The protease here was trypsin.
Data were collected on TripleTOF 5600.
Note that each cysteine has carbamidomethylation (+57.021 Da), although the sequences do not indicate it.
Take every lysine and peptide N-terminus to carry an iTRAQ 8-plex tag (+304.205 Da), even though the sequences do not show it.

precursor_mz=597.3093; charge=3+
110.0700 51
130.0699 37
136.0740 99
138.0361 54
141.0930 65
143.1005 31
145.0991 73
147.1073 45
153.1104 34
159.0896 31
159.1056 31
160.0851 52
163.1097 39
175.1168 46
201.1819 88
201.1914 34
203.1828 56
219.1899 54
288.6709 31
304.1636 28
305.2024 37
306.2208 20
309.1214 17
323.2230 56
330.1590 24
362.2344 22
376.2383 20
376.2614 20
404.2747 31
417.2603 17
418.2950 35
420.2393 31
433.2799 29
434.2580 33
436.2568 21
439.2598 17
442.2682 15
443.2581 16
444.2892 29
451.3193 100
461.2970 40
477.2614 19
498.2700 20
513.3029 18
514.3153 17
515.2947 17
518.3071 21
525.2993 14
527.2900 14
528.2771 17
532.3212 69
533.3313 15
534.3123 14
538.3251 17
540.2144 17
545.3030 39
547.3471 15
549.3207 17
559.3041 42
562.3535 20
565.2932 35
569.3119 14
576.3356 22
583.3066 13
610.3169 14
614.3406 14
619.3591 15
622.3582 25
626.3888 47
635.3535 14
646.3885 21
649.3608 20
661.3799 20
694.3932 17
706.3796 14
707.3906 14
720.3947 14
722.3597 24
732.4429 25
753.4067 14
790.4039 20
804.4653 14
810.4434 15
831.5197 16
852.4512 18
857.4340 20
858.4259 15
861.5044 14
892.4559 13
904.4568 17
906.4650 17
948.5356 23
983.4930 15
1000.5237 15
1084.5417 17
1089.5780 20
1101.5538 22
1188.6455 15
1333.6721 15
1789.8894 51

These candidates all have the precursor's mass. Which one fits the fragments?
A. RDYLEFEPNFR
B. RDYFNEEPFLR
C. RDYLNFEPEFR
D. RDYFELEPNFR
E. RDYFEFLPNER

RDYFNEEPFLR, candidate B. Matched b and y ions per candidate: 3 for A, 9 for B, 3 for C, 4 for D and 5 for E.

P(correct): 0.98
Explained peaks:
mz,ion
136.0740,immonium Y
175.1168,y1
288.6709,b2^2
417.2603,y3-H2O
515.2947,y4-NH3
532.3212,y4
559.3041,b2-NH3
565.2932,b6^2
576.3356,b2
661.3799,y5
722.3597,b3-NH3
790.4039,y6
904.4568,y7
983.4930,b5-NH3
1000.5237,b5